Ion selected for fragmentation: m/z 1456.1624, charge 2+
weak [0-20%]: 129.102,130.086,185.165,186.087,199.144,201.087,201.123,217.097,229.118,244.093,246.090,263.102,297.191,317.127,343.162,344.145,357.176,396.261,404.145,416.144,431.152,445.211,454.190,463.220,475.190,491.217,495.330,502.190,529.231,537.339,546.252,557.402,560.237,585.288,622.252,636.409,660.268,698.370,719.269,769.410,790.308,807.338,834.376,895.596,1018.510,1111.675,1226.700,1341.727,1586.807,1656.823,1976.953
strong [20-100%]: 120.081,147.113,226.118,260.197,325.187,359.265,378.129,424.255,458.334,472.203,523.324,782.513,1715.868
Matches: {"FDDLMNAEGDFAEDDDSELPQVVVLK": "almost certain"}
Elemental formula: C126H191N29O48S; Monoisotopic mass: 2910.3117 Da; Taxon: Spodoptera frugiperda; Precursor neutral mass: 2910.310 Da; Order taken from the database: F1-D2, N6-A7, E8-F11, A12-D14, S17-E18, P20-Q21
Explained peaks: 120.081 -> immonium F; 129.102 -> y1-H2O; 130.086 -> y1-NH3; 147.113 -> y1; 186.087 -> internal NA; 199.144 -> internal VV; 201.087 -> internal AE; 201.123 -> internal DL-CO; 226.118 -> internal PQ; 229.118 -> internal DL; 246.090 -> internal MN; 260.197 -> y2; 263.102 -> b2; 317.127 -> internal MNA; 325.187 -> internal PQV; 344.145 -> internal DDL; 359.265 -> y3; 378.129 -> b3; 424.255 -> internal PQVV; 458.334 -> y4; 463.220 -> a4; 491.217 -> b4; 523.324 -> internal PQVVV; 557.402 -> y5; 622.252 -> b5; 636.409 -> internal PQVVVL; 719.269 -> b6-NH3; 782.513 -> y7; 790.308 -> b7-NH3; 807.338 -> b7; 895.596 -> y8; 1111.675 -> y10; 1226.700 -> y11; 1341.727 -> y12; 1656.823 -> y15

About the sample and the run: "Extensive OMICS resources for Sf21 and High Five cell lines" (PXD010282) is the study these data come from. The study covers Spodoptera frugiperda and Trichoplusia ni. The sample: strain: Sf21; material: cells; extract: tryptic peptides, high pH reversed-phase prefractionated; method: MaxQuant Andromeda peak list, HCD FTMS. Enzymatic digestion was performed using trypsin. Fragment peaks have been charge-reduced to 1+ wherever their charge could be determined.